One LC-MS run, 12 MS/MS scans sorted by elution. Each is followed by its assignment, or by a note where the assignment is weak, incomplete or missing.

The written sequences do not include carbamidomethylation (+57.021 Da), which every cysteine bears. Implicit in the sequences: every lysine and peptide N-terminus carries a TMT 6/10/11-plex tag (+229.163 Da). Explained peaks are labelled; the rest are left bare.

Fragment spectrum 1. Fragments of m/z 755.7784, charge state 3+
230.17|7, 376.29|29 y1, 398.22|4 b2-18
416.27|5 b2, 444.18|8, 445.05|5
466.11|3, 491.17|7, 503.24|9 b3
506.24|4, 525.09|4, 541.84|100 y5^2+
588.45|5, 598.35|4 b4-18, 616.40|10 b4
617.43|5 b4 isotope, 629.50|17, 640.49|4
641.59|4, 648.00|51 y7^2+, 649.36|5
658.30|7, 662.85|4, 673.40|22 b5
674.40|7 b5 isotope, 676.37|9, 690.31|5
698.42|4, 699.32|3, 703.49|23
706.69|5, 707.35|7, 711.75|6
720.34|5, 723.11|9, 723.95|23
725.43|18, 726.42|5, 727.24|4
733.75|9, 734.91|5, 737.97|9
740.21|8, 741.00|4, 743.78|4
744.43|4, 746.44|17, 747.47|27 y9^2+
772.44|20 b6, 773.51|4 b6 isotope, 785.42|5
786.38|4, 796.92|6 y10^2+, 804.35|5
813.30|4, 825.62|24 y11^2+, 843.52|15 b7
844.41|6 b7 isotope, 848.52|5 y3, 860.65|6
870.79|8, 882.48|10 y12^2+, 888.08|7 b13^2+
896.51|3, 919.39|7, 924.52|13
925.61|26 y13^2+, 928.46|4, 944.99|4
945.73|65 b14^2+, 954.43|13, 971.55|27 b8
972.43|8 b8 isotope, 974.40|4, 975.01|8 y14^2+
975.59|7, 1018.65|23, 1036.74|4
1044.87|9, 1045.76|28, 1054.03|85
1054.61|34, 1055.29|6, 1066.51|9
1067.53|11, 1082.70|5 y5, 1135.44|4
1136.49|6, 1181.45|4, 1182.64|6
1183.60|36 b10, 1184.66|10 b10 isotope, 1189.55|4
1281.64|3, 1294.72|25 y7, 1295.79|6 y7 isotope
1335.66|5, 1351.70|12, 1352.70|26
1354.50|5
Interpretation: SVSLGVAQPDAYKDK [secure]
Modified residues: only the fixed ones; Precursor error: +6.6 ppm; Residues whose order the peaks leave open: P9-D10, A11-Y12

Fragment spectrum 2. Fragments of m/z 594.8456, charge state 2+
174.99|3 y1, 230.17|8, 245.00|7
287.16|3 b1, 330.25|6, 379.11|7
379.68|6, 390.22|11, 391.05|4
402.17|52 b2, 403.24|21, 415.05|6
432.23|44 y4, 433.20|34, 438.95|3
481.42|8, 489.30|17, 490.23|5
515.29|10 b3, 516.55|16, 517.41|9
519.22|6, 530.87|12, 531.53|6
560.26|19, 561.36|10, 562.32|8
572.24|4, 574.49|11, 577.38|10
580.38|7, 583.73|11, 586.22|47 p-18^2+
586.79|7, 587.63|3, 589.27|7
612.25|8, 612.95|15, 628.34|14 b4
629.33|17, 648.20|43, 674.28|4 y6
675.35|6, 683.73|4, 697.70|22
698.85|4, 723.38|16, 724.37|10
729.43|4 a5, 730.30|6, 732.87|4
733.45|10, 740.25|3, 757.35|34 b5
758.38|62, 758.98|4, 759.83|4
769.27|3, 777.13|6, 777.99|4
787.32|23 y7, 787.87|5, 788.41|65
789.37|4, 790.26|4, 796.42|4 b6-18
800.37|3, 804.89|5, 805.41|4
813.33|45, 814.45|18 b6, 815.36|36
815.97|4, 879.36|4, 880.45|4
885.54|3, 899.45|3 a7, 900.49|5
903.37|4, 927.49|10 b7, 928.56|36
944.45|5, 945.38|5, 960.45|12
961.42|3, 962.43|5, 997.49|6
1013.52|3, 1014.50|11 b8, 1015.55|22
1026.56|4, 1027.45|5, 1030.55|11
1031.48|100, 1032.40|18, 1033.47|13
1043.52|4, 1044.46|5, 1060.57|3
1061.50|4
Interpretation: GDLLEGISR [secure]
Modified residues: only the fixed ones; Precursor error: +4.5 ppm; Residues whose order the peaks leave open: none

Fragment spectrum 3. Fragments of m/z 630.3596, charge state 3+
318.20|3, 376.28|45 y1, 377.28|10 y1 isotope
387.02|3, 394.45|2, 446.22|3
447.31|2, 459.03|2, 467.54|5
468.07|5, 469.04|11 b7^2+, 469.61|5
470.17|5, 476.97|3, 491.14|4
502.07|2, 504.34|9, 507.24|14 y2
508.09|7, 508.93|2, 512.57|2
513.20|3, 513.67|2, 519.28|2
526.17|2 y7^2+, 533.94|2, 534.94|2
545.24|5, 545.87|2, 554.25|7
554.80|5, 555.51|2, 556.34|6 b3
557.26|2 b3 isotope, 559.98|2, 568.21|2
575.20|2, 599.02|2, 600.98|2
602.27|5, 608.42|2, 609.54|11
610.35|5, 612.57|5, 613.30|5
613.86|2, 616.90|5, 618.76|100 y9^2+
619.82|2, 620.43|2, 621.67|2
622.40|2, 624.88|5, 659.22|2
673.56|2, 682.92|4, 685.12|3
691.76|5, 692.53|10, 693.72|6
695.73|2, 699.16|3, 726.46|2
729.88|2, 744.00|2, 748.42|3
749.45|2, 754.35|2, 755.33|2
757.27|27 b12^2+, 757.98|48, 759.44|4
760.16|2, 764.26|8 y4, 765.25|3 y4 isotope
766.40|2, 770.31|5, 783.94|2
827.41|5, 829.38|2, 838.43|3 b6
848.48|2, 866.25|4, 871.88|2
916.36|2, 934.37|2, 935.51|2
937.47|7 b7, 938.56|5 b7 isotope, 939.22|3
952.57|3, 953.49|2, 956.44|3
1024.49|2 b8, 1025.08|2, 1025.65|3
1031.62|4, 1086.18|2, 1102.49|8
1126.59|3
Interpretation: LNVPANVSTEQMK [secure]
Modified residues: only the fixed ones; Precursor error: +4.0 ppm; Residues whose order the peaks leave open: L1-V3, A5-N6, E10-Q11

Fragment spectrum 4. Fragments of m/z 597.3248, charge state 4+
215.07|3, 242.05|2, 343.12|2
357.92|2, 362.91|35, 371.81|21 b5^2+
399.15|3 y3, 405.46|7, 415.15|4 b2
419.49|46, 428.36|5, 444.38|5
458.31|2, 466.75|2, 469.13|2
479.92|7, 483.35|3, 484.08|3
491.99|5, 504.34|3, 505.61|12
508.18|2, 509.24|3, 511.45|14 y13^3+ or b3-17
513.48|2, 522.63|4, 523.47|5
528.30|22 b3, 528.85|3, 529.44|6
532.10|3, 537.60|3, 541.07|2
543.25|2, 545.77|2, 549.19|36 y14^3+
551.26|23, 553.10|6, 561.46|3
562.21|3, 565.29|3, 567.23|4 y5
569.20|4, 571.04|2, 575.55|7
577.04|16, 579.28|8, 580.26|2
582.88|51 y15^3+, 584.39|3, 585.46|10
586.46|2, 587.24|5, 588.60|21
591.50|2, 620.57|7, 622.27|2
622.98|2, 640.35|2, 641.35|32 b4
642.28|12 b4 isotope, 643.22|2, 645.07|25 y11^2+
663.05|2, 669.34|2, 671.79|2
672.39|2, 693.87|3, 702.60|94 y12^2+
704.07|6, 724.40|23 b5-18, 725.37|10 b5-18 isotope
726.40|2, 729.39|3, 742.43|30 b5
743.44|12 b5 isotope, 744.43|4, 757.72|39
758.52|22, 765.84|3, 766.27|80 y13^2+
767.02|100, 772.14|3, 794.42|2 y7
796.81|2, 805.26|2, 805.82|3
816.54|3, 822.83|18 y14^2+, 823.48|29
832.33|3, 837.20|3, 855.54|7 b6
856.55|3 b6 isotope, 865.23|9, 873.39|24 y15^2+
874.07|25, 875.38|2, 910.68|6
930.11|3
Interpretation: QGLITLQDDELHINPAHSR [secure]
Modified residues: only the fixed ones; Precursor error: +4.1 ppm; Residues whose order the peaks leave open: Q1-G2, D9-H12, I13-N14, P15-A16, H17-R19

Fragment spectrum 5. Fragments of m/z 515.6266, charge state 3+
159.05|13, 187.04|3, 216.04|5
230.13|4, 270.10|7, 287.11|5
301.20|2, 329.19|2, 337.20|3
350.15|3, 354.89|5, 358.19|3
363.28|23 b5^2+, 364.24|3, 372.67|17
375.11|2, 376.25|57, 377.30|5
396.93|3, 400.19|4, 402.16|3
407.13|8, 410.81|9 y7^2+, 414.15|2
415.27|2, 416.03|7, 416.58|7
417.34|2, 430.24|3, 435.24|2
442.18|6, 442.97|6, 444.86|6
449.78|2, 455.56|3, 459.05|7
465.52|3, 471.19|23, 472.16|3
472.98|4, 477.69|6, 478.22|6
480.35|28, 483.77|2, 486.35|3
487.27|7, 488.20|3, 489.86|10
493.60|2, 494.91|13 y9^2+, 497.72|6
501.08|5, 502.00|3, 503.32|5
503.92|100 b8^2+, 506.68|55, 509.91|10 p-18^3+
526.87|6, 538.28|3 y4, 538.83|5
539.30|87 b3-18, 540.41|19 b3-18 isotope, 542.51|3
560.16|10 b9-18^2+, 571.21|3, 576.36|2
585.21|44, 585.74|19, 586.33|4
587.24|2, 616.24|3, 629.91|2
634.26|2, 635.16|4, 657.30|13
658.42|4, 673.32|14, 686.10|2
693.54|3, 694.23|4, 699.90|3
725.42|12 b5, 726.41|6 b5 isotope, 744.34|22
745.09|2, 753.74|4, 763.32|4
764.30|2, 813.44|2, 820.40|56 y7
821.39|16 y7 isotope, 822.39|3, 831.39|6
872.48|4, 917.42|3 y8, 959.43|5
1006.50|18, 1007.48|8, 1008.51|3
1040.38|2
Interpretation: ITIAPQGPEFSR [uncertain]

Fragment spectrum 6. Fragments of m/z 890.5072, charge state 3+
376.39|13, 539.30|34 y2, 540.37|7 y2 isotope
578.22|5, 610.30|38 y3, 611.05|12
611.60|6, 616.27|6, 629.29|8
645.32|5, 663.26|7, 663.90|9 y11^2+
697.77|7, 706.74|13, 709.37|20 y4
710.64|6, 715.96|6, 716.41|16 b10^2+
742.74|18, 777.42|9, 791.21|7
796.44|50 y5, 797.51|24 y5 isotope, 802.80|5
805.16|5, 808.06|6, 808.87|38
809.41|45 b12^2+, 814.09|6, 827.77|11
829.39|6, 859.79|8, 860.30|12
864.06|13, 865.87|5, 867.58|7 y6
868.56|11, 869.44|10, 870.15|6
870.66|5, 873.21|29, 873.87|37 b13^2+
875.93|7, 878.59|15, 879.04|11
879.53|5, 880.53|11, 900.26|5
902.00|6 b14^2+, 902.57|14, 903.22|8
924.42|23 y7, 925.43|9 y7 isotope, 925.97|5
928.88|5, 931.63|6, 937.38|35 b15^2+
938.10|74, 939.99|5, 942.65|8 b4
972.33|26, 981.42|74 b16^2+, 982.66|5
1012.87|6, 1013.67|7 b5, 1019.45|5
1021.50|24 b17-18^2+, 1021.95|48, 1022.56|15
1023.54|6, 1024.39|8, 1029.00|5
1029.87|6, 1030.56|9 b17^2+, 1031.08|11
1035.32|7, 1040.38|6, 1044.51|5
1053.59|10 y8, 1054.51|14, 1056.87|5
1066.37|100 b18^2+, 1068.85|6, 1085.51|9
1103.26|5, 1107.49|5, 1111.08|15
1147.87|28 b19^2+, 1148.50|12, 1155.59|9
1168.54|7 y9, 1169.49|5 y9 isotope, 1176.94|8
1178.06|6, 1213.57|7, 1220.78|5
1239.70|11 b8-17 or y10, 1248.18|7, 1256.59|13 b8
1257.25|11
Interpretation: LKELAAATSSADEGASVAYK [secure]
Modified residues: only the fixed ones; Precursor error: +4.0 ppm; Residues whose order the peaks leave open: L1-L4, A6-T8

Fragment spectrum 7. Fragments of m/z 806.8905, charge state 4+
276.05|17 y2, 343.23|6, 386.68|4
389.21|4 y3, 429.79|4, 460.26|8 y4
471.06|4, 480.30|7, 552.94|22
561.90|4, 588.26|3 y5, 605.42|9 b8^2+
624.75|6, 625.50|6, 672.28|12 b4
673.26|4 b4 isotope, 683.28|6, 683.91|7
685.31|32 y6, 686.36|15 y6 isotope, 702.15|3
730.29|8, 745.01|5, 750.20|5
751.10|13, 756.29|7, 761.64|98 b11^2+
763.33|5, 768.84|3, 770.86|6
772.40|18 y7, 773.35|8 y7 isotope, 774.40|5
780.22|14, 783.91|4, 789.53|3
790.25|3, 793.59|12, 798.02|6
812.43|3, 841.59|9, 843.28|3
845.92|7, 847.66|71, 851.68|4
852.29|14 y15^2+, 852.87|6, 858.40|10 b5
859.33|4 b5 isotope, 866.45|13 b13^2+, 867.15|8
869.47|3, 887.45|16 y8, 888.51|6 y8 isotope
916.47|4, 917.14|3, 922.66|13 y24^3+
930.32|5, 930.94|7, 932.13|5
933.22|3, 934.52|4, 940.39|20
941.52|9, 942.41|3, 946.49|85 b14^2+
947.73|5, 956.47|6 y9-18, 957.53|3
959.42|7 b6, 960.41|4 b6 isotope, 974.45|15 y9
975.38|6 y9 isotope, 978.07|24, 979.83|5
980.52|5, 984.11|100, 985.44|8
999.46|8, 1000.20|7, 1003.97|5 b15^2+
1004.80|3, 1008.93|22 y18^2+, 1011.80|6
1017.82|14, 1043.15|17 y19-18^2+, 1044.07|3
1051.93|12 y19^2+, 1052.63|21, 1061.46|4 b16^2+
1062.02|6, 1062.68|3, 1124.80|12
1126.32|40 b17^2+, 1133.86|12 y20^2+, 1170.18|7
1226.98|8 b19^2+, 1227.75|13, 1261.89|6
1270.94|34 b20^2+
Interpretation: DDIVWTYSGVRPLCDDESDSPQAITR [secure]
Modified residues: only the fixed ones; Precursor error: +1.1 ppm; Residues whose order the peaks leave open: D1-D2, I3-V4, G9-R11, P12-L13, T25-R26

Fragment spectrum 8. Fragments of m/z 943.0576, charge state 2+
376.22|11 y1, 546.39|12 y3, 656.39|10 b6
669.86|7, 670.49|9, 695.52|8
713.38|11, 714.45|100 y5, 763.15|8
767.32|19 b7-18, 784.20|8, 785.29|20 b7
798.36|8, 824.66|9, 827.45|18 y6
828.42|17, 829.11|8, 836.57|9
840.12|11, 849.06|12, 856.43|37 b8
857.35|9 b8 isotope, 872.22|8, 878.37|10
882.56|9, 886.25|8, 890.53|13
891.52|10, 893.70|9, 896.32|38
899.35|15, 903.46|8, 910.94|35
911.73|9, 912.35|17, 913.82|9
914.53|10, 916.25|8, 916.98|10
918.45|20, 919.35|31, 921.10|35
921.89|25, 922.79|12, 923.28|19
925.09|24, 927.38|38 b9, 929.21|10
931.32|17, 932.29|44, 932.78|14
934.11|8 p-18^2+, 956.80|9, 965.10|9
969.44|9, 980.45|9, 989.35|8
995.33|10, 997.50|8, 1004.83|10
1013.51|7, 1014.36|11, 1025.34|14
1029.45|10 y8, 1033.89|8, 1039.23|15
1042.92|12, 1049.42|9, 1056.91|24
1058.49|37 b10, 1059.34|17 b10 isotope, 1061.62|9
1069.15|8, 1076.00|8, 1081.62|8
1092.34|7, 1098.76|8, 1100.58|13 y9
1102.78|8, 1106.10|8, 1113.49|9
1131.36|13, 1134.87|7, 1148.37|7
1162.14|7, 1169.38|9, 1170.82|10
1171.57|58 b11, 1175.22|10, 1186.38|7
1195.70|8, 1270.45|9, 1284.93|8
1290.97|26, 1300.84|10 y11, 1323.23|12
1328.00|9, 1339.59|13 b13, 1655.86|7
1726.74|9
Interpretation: GAVGAAEAAMIPAGLK [secure]
Modified residues: only the fixed ones; Precursor error: +5.2 ppm; Residues whose order the peaks leave open: G1-A5, P12-A13, G14-L15

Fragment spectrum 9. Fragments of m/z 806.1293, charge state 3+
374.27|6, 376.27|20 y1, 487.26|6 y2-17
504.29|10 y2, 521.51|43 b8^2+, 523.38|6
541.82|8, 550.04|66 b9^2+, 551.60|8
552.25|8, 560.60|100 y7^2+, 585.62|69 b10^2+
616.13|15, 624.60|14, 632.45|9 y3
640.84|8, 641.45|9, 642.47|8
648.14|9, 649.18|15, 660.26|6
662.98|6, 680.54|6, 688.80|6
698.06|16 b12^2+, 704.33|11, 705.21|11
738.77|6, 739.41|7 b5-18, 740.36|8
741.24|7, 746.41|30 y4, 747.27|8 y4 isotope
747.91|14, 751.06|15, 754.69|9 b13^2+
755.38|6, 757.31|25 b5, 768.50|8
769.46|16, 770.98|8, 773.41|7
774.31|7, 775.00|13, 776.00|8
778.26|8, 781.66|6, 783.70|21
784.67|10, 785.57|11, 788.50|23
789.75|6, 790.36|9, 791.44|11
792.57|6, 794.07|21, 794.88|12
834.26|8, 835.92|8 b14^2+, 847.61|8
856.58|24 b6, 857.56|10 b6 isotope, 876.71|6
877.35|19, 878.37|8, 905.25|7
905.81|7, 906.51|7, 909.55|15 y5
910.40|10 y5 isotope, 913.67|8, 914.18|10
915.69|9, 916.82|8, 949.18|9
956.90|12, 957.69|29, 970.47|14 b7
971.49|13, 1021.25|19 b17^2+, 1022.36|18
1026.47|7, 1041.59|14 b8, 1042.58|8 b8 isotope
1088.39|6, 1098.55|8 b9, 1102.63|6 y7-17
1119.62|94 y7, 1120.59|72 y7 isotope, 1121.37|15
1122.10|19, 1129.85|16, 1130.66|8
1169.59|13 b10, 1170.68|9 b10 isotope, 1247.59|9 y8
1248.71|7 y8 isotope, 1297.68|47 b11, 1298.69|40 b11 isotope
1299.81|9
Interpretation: LSIVDVNAGAQPLYNQQK [secure]
Modified residues: only the fixed ones; Precursor error: +5.5 ppm; Residues whose order the peaks leave open: L1-D5

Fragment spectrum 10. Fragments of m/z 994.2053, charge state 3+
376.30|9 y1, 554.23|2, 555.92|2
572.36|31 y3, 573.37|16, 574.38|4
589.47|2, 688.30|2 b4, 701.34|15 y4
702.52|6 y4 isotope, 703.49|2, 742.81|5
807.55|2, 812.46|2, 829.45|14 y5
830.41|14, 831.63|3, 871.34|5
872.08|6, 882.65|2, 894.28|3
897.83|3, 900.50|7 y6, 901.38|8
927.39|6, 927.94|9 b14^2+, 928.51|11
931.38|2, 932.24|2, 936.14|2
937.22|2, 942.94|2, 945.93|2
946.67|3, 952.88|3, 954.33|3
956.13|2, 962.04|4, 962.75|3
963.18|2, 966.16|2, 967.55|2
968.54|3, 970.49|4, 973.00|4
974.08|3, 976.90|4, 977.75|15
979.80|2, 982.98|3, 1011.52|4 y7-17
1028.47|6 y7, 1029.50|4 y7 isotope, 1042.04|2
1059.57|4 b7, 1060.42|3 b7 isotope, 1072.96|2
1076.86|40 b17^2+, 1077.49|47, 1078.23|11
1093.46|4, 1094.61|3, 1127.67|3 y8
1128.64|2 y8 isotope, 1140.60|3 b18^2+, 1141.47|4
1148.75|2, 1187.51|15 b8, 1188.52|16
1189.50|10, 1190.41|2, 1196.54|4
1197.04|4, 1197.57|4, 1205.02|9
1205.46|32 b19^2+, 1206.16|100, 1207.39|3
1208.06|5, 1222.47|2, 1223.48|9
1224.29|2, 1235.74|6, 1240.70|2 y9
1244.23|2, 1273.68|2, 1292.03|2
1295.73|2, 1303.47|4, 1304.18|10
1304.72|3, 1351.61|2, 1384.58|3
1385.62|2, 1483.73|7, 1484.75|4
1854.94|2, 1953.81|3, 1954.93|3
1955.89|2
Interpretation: ETEVQNEQPVVEEIVQAQEPVK [secure]
Modified residues: only the fixed ones; Precursor error: +4.5 ppm; Residues whose order the peaks leave open: E1-V4, Q5-E7, P9-E13, P20-V21

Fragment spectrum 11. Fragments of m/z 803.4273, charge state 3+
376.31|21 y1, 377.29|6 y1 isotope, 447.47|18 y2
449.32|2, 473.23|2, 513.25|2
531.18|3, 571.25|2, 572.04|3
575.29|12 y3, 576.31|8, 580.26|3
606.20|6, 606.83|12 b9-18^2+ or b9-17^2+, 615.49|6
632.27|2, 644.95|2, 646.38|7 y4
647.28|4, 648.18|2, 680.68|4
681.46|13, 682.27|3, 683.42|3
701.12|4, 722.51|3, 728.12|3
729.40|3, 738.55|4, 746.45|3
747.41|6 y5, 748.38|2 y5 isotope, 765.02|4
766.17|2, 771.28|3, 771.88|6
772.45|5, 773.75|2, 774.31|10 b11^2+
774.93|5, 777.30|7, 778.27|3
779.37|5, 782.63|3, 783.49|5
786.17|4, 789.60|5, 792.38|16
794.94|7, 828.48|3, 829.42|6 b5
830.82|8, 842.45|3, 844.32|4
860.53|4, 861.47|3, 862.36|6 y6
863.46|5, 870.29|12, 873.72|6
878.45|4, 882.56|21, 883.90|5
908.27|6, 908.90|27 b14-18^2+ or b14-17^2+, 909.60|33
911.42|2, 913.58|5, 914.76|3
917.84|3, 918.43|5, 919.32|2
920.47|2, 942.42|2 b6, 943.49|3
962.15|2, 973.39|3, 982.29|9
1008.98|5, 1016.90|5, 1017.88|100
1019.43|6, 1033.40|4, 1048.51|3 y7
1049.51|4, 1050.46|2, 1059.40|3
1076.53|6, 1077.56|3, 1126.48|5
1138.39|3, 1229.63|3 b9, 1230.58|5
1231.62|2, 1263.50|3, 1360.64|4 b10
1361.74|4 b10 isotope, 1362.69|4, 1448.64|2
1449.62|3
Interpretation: TEQLQLDTAMWDTAQAK [probable]
Modified residues: only the fixed ones; Precursor error: +5.9 ppm; Residues whose order the peaks leave open: T1-Q5, D7-A9

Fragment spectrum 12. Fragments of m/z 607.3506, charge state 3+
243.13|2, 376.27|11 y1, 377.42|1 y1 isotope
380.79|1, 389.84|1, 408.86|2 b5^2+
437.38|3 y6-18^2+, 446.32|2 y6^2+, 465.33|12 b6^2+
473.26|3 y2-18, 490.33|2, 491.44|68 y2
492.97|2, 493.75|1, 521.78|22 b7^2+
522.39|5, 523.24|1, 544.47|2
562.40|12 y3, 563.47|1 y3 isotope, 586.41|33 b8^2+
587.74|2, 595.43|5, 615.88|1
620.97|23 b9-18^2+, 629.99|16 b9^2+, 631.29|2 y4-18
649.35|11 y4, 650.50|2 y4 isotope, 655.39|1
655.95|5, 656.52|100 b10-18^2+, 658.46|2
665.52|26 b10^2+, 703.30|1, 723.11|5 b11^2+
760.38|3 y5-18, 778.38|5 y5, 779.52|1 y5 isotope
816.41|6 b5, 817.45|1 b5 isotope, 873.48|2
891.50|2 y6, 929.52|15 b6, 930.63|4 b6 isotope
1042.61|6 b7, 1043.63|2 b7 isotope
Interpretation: VMENLLLESADK [secure]
Modified residues: only the fixed ones; Precursor error: +7.3 ppm; Residues whose order the peaks leave open: V1-L5

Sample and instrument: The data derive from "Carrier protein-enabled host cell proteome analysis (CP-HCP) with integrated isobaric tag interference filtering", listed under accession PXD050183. Derived from Escherichia coli. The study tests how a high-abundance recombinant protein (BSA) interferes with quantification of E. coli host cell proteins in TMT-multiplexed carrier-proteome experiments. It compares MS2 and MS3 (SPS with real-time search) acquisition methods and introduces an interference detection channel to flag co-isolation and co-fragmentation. Sample conditions: strain: DH5-alpha; material: cell lysate digest; medium: LB broth. The protease used was trypsin. Tandem mass spectra were obtained on Orbitrap Fusion by means of CID fragmentation. The fragment scans are low resolution (about ±0.5 m/z).